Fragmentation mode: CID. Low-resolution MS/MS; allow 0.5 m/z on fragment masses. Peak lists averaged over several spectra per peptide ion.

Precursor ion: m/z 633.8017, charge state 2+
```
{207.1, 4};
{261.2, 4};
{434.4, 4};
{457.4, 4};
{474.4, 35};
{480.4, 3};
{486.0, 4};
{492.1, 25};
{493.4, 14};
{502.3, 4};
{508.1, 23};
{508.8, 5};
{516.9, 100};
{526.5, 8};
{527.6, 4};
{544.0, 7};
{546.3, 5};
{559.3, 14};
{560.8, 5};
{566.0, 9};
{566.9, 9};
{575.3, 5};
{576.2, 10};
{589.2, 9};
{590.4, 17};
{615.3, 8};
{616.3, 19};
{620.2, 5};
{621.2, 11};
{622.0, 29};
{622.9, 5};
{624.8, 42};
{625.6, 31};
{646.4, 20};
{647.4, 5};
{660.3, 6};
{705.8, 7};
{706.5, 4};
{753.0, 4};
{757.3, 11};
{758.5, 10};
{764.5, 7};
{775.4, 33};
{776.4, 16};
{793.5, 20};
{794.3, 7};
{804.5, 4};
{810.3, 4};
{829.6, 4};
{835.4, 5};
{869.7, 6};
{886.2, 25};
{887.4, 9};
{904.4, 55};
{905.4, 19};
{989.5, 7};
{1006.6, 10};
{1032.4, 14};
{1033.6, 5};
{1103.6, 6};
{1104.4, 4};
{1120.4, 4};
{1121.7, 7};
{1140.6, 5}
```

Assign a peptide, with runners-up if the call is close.
1) SFKEEGDNVNK (0.99)

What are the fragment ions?
261.2,y2
474.4,y4
589.2,y5
646.4,y6
775.4,y7
904.4,y8
1032.4,y9
516.9,y9++
590.4,y10++
492.1,b4
621.2,b5
793.5,b7
1120.4,b10
757.3,y7-H2O
660.3,b6-H2O
989.5,b9-NH3
207.1,a2
624.8,precursor-H2O++
647.4,y6 isotope
776.4,y7 isotope
794.3,b7 isotope
905.4,y8 isotope
1033.6,y9 isotope

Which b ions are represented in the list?
b4, b5, b7 and b10.

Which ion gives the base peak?
mz=516.9; ion=y9++; description=the last 9 residues (KEEGDNVNK), charge 2+

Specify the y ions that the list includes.
y2, y4, y5, y6, y7, y8, y9 and y10.

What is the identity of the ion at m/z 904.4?
The signal at m/z 904.4 corresponds to y8, namely the last 8 residues (EEGDNVNK), charge 1+.